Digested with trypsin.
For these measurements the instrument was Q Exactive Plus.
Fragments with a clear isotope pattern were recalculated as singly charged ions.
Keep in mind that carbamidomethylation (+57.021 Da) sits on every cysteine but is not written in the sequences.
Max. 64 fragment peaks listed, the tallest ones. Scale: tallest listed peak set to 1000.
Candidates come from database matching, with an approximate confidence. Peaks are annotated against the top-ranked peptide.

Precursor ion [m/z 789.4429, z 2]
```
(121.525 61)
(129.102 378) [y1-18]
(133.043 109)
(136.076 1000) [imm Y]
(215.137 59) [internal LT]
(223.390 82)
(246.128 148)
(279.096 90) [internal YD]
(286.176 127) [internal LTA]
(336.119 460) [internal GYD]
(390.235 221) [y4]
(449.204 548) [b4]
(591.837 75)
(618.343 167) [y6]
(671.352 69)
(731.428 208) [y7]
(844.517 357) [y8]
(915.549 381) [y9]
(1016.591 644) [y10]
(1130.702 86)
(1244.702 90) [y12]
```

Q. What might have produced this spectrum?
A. {"LGYDLTAIIDITAAK": 0.99}

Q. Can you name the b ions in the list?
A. b4.

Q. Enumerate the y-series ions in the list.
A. y4, y6, y7, y8, y9, y10 and y12.

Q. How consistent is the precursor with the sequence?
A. Calc. m/z 789.4429, error 0.0 ppm.